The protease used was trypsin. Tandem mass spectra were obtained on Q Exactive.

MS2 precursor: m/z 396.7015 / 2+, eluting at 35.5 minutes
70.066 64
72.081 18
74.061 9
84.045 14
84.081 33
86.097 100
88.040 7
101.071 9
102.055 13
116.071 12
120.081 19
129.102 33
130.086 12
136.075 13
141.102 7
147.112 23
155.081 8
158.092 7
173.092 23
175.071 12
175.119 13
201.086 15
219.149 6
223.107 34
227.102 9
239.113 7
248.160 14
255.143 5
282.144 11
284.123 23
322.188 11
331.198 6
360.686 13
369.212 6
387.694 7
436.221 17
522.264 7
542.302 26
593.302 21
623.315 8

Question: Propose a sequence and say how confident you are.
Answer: QDLGMTK - fairly high, 95%

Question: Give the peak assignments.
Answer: 74.06 is immonium T; 84.05 is immonium Q-17; 84.08 is immonium K-17; 86.10 is immonium L/I; 88.04 is immonium D; 101.07 is a1; 129.10 is y1-18; 130.09 is y1-17; 147.11 is y1; 248.16 is y2; 387.69 is precursor-18^2+; 436.22 is y4

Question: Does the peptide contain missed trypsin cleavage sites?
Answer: Missed cleavages: none.

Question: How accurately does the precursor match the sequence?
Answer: Taking 396.6996 as the calculated m/z, the error equals +4.7 ppm.

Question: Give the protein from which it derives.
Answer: Peptidyl-tRNA hydrolase 2 (PTH2, P34222), residues 96 to 102.